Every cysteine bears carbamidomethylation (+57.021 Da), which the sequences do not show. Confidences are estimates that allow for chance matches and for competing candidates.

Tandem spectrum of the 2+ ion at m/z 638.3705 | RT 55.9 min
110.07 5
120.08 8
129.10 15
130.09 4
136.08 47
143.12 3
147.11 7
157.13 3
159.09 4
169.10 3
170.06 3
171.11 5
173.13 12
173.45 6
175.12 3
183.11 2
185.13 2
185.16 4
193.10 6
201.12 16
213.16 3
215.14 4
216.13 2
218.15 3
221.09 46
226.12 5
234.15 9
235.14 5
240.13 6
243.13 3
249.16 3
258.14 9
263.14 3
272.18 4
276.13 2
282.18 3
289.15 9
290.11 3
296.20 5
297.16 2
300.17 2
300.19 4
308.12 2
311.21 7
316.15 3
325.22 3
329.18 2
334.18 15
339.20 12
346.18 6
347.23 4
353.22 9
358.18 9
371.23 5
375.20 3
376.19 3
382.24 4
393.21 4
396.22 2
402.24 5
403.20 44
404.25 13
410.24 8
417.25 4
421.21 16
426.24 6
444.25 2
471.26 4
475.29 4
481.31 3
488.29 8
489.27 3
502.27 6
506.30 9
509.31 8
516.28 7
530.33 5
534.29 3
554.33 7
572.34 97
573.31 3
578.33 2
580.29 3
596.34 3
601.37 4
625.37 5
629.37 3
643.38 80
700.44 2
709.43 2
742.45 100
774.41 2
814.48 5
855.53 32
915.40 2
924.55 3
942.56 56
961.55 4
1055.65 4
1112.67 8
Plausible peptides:
#1 YGLSIVAPAGLSK, probability 0.99
Modifications: none
Elemental formula: C59H98N14O17
Monoisotopic mass: 1274.7234 Da
Explained intensity: 77%
Protein match: Outer membrane protein (SMUL_0192, A0AA86AJC3)
Protein positions: 112-124
Species: Sulfurospirillum multivorans
Neutral mass: 1274.726 Da
Stretches of unproven order: none
Explained peaks: 129.10 -> y1-H2O; 130.09 -> y1-NH3; 136.08 -> imm. Y; 143.12 -> internal GL-CO; 147.11 -> y1; 169.10 -> internal AP; 171.11 -> internal GL; 173.13 -> internal LS-CO; 183.11 -> internal LS-H2O; 185.16 -> internal IV-CO; 193.10 -> a2; 201.12 -> internal LS; 213.16 -> internal IV; 216.13 -> y2-H2O; 221.09 -> b2; 226.12 -> internal PAG; 234.15 -> y2; 240.13 -> internal APA; 258.14 -> internal GLS; 282.18 -> internal SIV-H2O; 297.16 -> internal APAG; 300.19 -> internal SIV; 329.18 -> internal AGLS; 334.18 -> b3; 339.20 -> internal VAPA; 347.23 -> y3; 371.23 -> internal GLSI; 393.21 -> a4; 403.20 -> b4-H2O; 404.25 -> y4; 421.21 -> b4; 426.24 -> internal PAGLS; 475.29 -> y5; 506.30 -> a5; 516.28 -> b5-H2O; 534.29 -> b5; 554.33 -> y6-H2O; 572.34 -> y6; 625.37 -> y7-H2O; 629.37 -> prec-H2O++; 643.38 -> y7; 742.45 -> y8; 855.53 -> y9; 924.55 -> y10-H2O; 942.56 -> y10; 1055.65 -> y11; 1112.67 -> y12

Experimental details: Species listed for the study: Sulfurospirillum multivorans and Sulfurospirillum cavolei NBRC 109482. Sample details: material: cells; extract: crude extract, short SDS gel cleanup. Proteins were digested with trypsin. Setup: Orbitrap Fusion, HCD.